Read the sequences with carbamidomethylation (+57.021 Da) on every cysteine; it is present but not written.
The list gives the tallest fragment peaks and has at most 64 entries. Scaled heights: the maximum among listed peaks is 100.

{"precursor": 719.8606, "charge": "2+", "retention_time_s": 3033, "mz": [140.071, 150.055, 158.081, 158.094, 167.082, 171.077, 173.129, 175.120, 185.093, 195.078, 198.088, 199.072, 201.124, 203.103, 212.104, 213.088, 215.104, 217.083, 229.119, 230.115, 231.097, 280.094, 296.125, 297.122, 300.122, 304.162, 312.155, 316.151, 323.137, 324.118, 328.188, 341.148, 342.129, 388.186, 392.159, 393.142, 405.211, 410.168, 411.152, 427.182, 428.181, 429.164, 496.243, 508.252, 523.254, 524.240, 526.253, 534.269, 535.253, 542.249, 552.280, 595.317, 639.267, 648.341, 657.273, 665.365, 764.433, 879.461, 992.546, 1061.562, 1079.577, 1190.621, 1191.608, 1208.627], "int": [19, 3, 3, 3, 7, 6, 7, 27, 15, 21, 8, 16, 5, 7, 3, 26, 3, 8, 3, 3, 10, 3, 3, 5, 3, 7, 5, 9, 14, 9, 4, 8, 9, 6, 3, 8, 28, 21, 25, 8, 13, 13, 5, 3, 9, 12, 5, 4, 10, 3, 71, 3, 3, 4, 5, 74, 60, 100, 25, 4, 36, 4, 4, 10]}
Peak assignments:
- 175.12: y1 +R
- 304.16: y2 +E
- 405.21: y3 +T
- 552.28: y4 +F
- 665.37: y5 +I
- 764.43: y6 +V
- 879.46: y7 +D
- 992.55: y8 +L
- 1079.58: y9 +S
- 1208.63: y10 +Q[+0.9840]
- 231.10: b2 +ET
- 158.09: y1-NH3
- 388.19: y3-NH3
- 534.27: y4-H2O
- 535.25: y4-NH3
- 648.34: y5-NH3
- 1061.56: y9-H2O
- 213.09: b2-H2O
- 342.13: b3-H2O
- 429.16: b4-H2O
- 542.25: b5-H2O
- 657.27: b6-H2O
- 203.10: a2
- 173.13: int SL-CO
- 199.07: int Q[+0.9840]S-H2O
- 201.12: int SL
- 215.10: int DV
- 217.08: int Q[+0.9840]S
- 229.12: int LD
- 316.15: int SLD
- 328.19: int LDV
Proposed sequence: ETQ[+0.9840]SLDVIFTER (99%)
PTMs: deamidation on Q3
Calculated monoisotopic mass: 1437.6987 Da
Precursor mass error: +5.5 ppm
Intensity explained: 69%
Cleavages seen: 10 of 11
Order not shown by the fragments: E1-T2

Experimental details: Source species: Homo sapiens. Protein digestion was performed with trypsin. Acquired with HCD fragmentation.